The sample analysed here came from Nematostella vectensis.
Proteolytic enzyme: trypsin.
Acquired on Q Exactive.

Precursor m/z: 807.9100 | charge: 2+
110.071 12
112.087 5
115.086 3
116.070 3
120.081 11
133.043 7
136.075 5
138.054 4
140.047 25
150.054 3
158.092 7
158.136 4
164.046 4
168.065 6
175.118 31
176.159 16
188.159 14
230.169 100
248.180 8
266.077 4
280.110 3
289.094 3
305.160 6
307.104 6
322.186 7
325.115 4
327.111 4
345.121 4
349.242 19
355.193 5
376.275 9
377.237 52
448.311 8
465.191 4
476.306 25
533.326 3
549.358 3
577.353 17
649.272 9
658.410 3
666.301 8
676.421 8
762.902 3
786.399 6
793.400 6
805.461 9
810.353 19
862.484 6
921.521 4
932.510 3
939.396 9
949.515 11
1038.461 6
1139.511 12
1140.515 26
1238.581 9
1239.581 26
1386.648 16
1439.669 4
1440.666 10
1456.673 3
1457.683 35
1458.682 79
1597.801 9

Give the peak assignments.
175.12,y_1
322.19,y_2
666.30,y_5
810.35,y_7
939.40,y_8
1038.46,y_9
1139.51,y_10
1238.58,y_11
377.24,b_1
476.31,b_2
577.35,b_3
676.42,b_4
805.46,b_5
862.48,b_6
949.52,b_7
158.09,y_1-NH3
305.16,y_2-NH3
465.19,y_3-NH3
649.27,y_5-NH3
658.41,b_4-H2O
349.24,a_1
448.31,a_2
549.36,a_3
921.52,a_7
327.11,int. PSC[+57.0215]-H2O
345.12,int. PSC[+57.0215]
112.09,imm R-NH3
120.08,imm F
133.04,imm C(cam)
230.17,intact tag

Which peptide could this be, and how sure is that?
{"[+229.1629]-FVTVEGSPSC[+57.0215]FR": 0.99}